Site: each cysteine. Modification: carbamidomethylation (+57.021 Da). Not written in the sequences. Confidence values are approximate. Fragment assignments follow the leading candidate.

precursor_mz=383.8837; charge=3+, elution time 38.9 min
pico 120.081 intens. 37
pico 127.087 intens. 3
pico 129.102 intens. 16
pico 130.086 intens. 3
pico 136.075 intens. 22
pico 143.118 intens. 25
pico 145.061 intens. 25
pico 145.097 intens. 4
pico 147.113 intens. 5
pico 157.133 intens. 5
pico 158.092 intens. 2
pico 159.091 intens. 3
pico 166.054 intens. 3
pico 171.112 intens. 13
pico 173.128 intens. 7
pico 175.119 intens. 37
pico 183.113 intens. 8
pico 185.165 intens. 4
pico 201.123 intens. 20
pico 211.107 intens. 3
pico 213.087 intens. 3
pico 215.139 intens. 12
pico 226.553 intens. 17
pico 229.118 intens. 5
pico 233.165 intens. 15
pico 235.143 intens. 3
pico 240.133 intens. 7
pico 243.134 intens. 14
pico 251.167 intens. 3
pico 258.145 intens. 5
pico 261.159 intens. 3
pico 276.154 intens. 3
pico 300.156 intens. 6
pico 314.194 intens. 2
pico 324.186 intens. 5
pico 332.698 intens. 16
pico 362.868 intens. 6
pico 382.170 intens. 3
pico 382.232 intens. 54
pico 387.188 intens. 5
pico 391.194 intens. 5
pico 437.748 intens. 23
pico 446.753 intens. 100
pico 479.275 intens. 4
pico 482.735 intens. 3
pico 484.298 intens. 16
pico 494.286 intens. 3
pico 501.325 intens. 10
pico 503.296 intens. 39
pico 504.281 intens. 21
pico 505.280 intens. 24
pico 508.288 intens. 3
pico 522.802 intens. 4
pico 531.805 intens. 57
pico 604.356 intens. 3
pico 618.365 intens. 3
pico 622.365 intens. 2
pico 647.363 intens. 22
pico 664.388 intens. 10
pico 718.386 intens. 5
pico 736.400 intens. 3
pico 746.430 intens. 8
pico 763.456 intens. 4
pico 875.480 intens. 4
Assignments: 175.119 [y1 +R], 501.325 [y4 +GIR], 251.167 [y4^2], 664.388 [y5 +Y], 332.698 [y5^2], 763.456 [y6 +V], 382.232 [y6^2], 446.753 [y7^2 +E], 503.296 [y8^2 +L], 531.805 [y9^2 +G], 145.061 [b2 +SG], 258.145 [b3 +L], 387.188 [b4 +E], 158.092 [y1-NH3], 314.194 [y2-NH3], 484.298 [y4-NH3], 647.363 [y5-NH3], 324.186 [y5-NH3^2], 746.430 [y6-NH3], 875.480 [y7-NH3], 437.748 [y7-H2O^2], 494.286 [y8-H2O^2], 522.802 [y9-H2O^2], 240.133 [b3-H2O], 143.118 [int GL-CO], 171.112 [int GL], 201.123 [int EV-CO], 211.107 [int EV-H2O], 215.139 [int LE-CO], 229.118 [int EV], 243.134 [int LE], 300.156 [int GLE], 136.075 [immonium Y]
Top candidate: SGLEVYGIRR
Assignment confidence: 99%
Modifications: none; Precursor mass error: -0.8 ppm; Intensity explained: 72%; Backbone bonds with an ion: 7 of 9; Protein match: ATP-dependent 6-phosphofructokinase (pfkA, H9UET0); Position in protein: 30-39; Taxon: Fervidobacterium pennivorans; Stretches of unproven order: G7-R9

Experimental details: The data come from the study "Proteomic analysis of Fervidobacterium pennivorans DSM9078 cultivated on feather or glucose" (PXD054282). The specimen is from Fervidobacterium pennivorans DSM 9078. Sample conditions: strain: DSM 9078; genome: CP003260. Digest: trypsin. Instrument: Orbitrap Exploris 480.